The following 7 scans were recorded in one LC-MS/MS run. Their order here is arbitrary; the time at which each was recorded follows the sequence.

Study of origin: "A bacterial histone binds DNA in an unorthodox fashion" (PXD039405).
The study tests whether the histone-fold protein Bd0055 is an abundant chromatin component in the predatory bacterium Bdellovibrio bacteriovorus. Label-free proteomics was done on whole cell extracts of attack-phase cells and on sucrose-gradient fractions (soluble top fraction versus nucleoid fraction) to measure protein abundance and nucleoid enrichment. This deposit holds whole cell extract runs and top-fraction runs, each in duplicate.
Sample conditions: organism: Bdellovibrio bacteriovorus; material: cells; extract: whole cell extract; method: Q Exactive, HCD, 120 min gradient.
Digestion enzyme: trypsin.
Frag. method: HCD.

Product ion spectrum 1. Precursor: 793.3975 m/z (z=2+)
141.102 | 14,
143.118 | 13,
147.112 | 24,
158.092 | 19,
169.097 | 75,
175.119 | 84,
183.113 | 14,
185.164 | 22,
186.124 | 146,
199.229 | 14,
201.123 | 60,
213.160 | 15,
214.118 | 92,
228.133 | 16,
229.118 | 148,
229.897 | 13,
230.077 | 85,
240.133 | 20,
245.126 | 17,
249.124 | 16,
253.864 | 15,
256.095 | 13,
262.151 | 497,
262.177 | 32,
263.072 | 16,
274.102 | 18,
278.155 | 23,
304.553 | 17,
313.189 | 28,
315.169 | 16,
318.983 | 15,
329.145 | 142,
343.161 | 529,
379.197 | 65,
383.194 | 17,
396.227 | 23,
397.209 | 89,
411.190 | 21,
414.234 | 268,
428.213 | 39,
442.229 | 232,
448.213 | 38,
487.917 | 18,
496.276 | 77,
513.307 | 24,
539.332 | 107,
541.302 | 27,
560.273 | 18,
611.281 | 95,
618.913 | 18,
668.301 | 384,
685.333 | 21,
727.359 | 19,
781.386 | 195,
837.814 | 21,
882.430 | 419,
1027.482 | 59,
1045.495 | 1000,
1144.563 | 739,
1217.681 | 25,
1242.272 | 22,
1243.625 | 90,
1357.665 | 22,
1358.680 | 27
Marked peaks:
- 175.12: y1
- 262.15: y2
- 448.21: y4
- 611.28: y5
- 668.30: y6
- 781.39: y7
- 882.43: y8
- 1045.50: y9
- 1144.56: y10
- 1243.63: y11
- 1357.67: y12
- 229.12: b2
- 343.16: b3
- 442.23: b4
- 541.30: b5
- 158.09: y1-NH3
- 245.13: y2-NH3
- 1027.48: y9-H2O
- 201.12: a2
- 315.17: a3
- 414.23: a4
- 186.12: NV-CO internal
- 214.12: NV internal
- 230.08: DN internal
- 256.10: AN(deam)S-H2O internal
- 274.10: AN(deam)S internal
- 313.19: NVV internal
- 329.15: DNV internal
- 428.21: DNVV internal
- 1358.68: y12 iso1
Match: LDNVVYTLGYAN(deam)SR (secure, 99%)
tR = 111.7 min

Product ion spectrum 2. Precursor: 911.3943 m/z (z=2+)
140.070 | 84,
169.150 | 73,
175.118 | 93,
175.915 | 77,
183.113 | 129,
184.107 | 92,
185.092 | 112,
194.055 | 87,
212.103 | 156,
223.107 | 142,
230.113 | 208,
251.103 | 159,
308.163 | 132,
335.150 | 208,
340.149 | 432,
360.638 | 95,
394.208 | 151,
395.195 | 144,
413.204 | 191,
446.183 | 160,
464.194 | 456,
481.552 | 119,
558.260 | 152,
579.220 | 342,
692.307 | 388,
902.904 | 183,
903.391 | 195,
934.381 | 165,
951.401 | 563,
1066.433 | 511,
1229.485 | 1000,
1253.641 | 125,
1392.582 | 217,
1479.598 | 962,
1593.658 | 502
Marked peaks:
- 175.12: y1
- 335.15: y2
- 464.19: y3
- 579.22: y4
- 692.31: y5
- 951.40: y7
- 1066.43: y8
- 1229.49: y9
- 1392.58: y10
- 1479.60: y11
- 230.11: b2
- 446.18: y3-H2O
- 934.38: y7-NH3
- 212.10: b2-H2O
- 413.20: b4-NH3
- 223.11: SY-CO internal
- 251.10: SY internal
Match: QTLSYYDQMLN(deam)EC(cam)R (secure, 99%)
tR = 110.1 min

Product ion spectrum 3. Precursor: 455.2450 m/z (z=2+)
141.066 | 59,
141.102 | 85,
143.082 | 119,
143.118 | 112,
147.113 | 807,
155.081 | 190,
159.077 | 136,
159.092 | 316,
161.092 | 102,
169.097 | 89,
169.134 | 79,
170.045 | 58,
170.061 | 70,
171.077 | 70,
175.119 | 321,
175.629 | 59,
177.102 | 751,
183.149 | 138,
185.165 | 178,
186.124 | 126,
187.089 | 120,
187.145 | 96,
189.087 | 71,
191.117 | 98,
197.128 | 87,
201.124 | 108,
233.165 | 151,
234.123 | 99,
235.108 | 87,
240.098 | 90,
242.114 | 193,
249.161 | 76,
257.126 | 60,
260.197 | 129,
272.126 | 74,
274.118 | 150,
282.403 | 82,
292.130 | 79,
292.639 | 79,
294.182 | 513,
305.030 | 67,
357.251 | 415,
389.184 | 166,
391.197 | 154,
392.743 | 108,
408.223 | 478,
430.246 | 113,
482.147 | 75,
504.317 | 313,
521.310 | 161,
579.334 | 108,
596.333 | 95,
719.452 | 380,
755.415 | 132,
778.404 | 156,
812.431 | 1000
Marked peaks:
- 147.11: y1
- 294.18: y2
- 408.22: y3
- 521.31: y4
- 755.42: y6
- 812.43: y7
- 155.08: b2
- 242.11: b3
- 389.18: b4
- 391.20: y3-NH3
- 274.12: GSF-H2O internal
- 292.13: GSF internal
Match: PGSFINFK (secure, 99%)
tR = 87.9 min

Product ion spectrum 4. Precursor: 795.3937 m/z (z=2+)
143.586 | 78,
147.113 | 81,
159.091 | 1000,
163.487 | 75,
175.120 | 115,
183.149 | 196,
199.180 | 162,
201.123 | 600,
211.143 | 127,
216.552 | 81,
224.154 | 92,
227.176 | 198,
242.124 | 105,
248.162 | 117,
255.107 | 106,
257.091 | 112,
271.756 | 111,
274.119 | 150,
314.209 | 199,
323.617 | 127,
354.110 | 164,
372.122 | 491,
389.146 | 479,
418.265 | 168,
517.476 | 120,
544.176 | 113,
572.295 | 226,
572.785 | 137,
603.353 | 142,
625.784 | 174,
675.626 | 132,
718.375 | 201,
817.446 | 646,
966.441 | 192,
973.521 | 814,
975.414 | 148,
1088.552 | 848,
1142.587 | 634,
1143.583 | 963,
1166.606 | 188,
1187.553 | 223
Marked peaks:
- 147.11: y1
- 248.16: y2
- 418.27: y4
- 603.35: y6
- 718.38: y7
- 817.45: y8
- 973.52: y10
- 1088.55: y11
- 274.12: b2
- 389.15: b3
- 159.09: imm(W)
Match: WSDIDGVVN(deam)NAGITK (probable, 95%)
tR = 107.7 min

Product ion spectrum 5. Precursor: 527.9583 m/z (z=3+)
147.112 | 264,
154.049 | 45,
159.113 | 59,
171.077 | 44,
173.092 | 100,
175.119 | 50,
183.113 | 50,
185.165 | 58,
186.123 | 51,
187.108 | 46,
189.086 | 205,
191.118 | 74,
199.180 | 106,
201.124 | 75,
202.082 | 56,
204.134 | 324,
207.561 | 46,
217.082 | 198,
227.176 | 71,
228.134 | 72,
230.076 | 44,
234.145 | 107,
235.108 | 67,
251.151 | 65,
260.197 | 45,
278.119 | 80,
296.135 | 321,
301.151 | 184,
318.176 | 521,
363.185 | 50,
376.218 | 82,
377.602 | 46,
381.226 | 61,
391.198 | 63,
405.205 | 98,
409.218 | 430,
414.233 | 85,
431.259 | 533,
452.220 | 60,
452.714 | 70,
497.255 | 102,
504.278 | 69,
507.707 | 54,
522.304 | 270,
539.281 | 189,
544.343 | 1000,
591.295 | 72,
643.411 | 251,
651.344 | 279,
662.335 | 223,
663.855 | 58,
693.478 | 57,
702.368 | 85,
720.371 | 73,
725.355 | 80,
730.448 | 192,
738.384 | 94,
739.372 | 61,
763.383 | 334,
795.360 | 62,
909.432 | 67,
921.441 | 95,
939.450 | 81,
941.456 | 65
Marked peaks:
- 147.11: y1
- 204.13: y2
- 318.18: y3
- 431.26: y4
- 544.34: y5
- 643.41: y6
- 730.45: y7
- 504.28: y14+++
- 296.14: b3
- 409.22: b4
- 522.30: b5
- 651.34: b6
- 939.45: b9
- 186.12: y2-H2O
- 187.11: y2-NH3
- 301.15: y3-NH3
- 414.23: y4-NH3
- 720.37: b7-H2O
- 921.44: b9-H2O
- 381.23: a4
- 189.09: ES-CO internal
- 199.18: LL-CO internal
- 202.08: SN internal
- 217.08: ES internal
- 227.18: LL internal
- 228.13: LN internal
- 251.15: HL internal
Match: ASHLLESNSVLLNGK (secure, 99%)
tR = 76.2 min

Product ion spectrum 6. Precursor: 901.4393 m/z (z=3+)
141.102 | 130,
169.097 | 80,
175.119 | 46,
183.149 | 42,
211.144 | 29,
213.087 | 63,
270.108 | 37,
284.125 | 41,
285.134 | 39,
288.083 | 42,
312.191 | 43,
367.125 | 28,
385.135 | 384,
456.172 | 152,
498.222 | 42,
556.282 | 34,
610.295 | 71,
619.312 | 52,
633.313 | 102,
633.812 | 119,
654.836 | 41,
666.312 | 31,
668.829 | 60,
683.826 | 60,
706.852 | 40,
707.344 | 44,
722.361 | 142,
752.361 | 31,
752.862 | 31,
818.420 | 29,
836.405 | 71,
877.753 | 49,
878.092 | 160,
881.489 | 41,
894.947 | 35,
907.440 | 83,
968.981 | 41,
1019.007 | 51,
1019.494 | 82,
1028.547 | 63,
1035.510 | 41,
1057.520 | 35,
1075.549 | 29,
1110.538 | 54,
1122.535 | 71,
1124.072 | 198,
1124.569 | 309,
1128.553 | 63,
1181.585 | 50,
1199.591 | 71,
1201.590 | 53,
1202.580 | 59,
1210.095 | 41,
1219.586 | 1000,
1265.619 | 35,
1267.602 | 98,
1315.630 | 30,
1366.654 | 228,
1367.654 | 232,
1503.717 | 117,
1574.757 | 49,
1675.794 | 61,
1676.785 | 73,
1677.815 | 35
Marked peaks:
- 175.12: y1
- 722.36: y5
- 836.41: y6
- 907.44: y7
- 1035.51: y8
- 1122.54: y9
- 1219.59: y10
- 610.30: y10++
- 1366.65: y11
- 683.83: y11++
- 1503.72: y12
- 752.36: y12++
- 1574.76: y13
- 1675.79: y14
- 894.95: y15++
- 1019.01: y17++
- 1075.55: y18++
- 1124.07: y19++
- 1181.59: y20++
- 1210.10: y21++
- 1267.60: y22++
- 169.10: b2
- 284.13: b3
- 456.17: b5
- 666.31: b7
- 1128.55: b11
- 1199.59: b12
- 668.83: b13++
- 1201.59: y10-H2O
- 1110.54: b11-H2O
- 141.10: a2
- 183.15: PI-CO internal
- 211.14: PI internal
- 213.09: PN(deam) internal
- 270.11: PN(deam)G internal
- 285.13: HF internal
- 288.08: N(deam)GD internal
- 312.19: PIT internal
- 385.14: PN(deam)GD internal
- 752.86: y12++ iso1
- 1124.57: y19++ iso1
- 1367.65: y11 iso1
- 1676.79: y14 iso1
Match: APN(deam)GDPITFLTAHFPSQANPTYWR (secure, 99%)
tR = 133.3 min

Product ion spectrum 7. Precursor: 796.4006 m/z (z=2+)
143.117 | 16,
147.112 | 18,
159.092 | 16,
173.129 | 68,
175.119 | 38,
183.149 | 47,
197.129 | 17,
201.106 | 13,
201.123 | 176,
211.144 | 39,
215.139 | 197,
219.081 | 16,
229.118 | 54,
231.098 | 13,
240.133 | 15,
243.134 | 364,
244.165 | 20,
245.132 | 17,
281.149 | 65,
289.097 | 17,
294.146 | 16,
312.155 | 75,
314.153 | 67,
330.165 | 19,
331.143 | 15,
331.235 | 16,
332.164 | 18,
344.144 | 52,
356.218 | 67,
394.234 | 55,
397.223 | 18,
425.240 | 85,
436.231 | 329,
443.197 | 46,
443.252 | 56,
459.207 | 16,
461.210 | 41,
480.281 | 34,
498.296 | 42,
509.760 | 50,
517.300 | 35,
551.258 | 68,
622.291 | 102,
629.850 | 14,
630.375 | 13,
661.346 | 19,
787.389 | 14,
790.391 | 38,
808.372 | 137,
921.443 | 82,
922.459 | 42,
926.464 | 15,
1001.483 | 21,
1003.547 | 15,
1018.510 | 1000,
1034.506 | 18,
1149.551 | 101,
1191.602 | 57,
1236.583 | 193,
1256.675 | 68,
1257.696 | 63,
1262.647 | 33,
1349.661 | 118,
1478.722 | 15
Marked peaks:
- 175.12: y1
- 436.23: y4
- 551.26: y5
- 622.29: y6
- 808.37: y7
- 1018.51: y9
- 509.76: y9++
- 1149.55: y10
- 1236.58: y11
- 1349.66: y12
- 1478.72: y13
- 243.13: b2
- 356.22: b3
- 443.25: b4
- 1001.48: y9-NH3
- 425.24: b4-H2O
- 215.14: a2
- 787.39: prec-H2O++
- 173.13: LS-CO internal
- 183.15: PL-CO internal
- 201.12: LS internal
- 211.14: PL internal
- 219.08: SM internal
- 312.16: ELS-H2O internal
- 314.15: LSM-H2O internal
- 330.17: ELS internal
- 332.16: LSM internal
- 397.22: PLW internal
- 461.21: ELSM internal
- 159.09: imm(W)
Match: LELSMPLWAN(deam)GFGR (secure, 99%)
tR = 135.1 min